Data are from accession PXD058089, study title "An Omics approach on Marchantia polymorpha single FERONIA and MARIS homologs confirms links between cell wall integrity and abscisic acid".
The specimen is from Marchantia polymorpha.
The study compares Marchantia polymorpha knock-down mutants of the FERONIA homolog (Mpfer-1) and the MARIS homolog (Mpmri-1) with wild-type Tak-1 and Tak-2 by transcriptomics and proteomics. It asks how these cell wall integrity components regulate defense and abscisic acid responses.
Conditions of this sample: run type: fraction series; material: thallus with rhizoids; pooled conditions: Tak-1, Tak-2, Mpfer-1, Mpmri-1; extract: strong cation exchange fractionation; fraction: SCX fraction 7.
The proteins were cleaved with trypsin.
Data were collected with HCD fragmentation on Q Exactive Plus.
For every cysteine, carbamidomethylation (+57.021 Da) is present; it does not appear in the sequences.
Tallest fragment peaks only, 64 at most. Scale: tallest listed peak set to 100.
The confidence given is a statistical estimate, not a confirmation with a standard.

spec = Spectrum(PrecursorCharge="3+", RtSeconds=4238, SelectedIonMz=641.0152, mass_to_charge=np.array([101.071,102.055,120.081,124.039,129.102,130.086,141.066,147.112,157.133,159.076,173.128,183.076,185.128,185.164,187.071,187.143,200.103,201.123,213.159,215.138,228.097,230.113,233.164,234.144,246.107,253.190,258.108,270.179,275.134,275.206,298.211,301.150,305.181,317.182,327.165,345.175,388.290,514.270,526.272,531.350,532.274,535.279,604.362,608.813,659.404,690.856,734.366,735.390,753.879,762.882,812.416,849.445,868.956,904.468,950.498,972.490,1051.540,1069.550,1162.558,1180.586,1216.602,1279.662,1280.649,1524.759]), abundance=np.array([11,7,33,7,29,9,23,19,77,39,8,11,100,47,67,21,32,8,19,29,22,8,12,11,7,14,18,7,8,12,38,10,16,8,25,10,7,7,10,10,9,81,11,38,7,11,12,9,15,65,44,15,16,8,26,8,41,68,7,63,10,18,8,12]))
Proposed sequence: LAIVGSTVETTNMSELKK (99%)
Mods: none
Chemical formula: C82H145N21O29S
Precursor mass error: -0.0 ppm
Explained intensity: 55%
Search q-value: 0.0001
Protein's organism: Marchantia polymorpha
Observed mass: 1920.024 Da
Order not fixed by the main ion series: N12-M13, S14-E15
Annotation: 147.112 [y1]; 275.206 [y2]; 388.290 [y3]; 604.362 [y5]; 849.445 [y7]; 950.498 [y8]; 1051.540 [y9]; 526.272 [y9^2]; 1180.586 [y10]; 1279.662 [y11]; 690.856 [y12^2]; 734.366 [y13^2]; 1524.759 [y14]; 762.882 [y14^2]; 812.416 [y15^2]; 868.956 [y16^2]; 904.468 [y17^2]; 185.128 [b2]; 298.211 [b3]; 129.102 [y1-18]; 130.086 [y1-17]; 1162.558 [y10-18]; 753.879 [y14-18^2]; 157.133 [a2]; 173.128 [int TV-28]; 185.164 [int IV-28]; 201.123 [int TV]; 213.159 [int IV]; 228.097 [int GST-18]; 246.107 [int GST]; 270.179 [int IVG]; 345.175 [int VGST]; 102.055 [imm(E)]